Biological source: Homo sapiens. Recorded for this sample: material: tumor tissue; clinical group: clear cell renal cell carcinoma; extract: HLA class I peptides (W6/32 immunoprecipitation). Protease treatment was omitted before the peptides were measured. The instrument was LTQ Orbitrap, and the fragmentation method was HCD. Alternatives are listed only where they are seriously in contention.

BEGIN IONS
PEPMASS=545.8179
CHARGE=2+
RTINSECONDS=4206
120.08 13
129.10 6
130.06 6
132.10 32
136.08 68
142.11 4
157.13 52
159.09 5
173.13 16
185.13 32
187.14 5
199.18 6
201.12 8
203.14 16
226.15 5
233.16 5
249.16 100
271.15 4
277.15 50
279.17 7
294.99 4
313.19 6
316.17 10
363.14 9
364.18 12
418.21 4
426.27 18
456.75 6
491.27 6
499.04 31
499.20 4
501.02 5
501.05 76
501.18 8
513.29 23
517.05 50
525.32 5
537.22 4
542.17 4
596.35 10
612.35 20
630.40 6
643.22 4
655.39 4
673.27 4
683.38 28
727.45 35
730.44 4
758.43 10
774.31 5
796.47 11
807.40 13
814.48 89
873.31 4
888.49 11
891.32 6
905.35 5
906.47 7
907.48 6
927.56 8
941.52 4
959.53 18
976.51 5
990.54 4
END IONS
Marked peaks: 132.10 y1 +L; 203.14 y2 +A; 630.40 y5 +KLW; 727.45 y6 +P; 814.48 y7 +S; 927.56 y8 +L; 277.15 b2 +YL; 364.18 b3 +S; 888.49 b7; 959.53 b8 +A; 185.13 y2-H2O; 796.47 y7-H2O; 941.52 b8-H2O; 249.16 a2; 173.13 int. LS-CO; 201.12 int. LS; 226.15 int. PK; 313.19 int. SPK; 426.27 int. LSPK; 525.32 int. PKLW; 596.35 int. PKLWA; 136.08 Y immonium; 159.09 W immonium
Peptide: YLSPKLWAL, confident, 99%
Molecular formula: C55H83N11O12; Theoretical neutral mass: 1089.6223 Da; Error: -0.9 ppm; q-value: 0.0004; From protein: La-related protein 6 (LARP6, Q9BRS8); Organism: Homo sapiens